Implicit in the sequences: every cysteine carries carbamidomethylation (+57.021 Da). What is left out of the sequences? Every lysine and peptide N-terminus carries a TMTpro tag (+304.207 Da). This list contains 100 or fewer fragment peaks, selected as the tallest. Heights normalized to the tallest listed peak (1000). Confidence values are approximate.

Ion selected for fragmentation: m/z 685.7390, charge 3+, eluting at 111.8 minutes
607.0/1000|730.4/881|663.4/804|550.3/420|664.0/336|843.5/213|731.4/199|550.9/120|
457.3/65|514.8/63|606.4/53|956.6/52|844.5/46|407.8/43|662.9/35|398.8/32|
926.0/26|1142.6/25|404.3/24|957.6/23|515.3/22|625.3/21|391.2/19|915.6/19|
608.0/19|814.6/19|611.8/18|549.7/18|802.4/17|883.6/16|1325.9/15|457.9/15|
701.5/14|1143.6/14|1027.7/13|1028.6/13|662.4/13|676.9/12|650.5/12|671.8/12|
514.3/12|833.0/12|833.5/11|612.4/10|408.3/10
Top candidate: VPVTIVDALLPELTDR
Estimated confidence: 0.99
Could also be: none close
Theoretical neutral mass: 2054.1948 Da
Precursor mass error: +0.2 ppm
Measured neutral mass: 2054.195 Da
Labelled peaks:
mz,ion
404.3,b1
407.8,b5++
457.3,b6++
550.3,b8++
607.0,b9++
663.4,b10++
730.4,y6
731.4,y6 M+1
843.5,y7
844.5,y7 M+1
956.6,y8
957.6,y8 M+1
1142.6,y10
1143.6,y10 M+1
1325.9,b10

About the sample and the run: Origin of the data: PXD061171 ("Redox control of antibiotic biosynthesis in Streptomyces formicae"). The sample was prepared from Streptomyces formicae. Cleaved with trypsin. Instrument: Orbitrap Eclipse; fragmentation: CID. Low-resolution MS/MS; allow 0.5 m/z on fragment masses.